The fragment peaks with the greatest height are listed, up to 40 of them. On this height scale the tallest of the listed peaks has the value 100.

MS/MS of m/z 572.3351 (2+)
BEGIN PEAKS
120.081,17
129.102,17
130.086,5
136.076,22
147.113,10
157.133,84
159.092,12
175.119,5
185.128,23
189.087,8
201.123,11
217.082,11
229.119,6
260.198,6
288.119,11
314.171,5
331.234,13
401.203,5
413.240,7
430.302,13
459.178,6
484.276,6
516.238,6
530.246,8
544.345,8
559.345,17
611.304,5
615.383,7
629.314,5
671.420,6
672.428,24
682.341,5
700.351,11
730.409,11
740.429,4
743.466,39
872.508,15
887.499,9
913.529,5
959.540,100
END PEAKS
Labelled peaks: 147.113 = y1 +K; 260.198 = y2 +L; 331.234 = y3 +A; 430.302 = y4 +V; 559.345 = y5 +E; 672.428 = y6 +I; 743.466 = y7 +A; 872.508 = y8 +E; 959.540 = y9 +S; 185.128 = b2 +AI; 401.203 = b4 +SE; 129.102 = y1-18; 130.086 = y1-17; 157.133 = a2; 189.087 = SE-28 internal; 201.123 = IS internal; 217.082 = SE internal; 229.119 = EV internal; 288.119 = SEA internal; 314.171 = EAI internal; 413.240 = AIEV internal
Candidate sequences:
1. AISEAIEVALK	99%
PTMs: none; Elemental formula: C51H90N12O17; Monoisotopic mass: 1142.6547 Da; Error: +0.8 ppm; Bonds covered: 9 of 10

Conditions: Proteins were cut into peptides with trypsin. Instrument of acquisition: Orbitrap Exploris 480.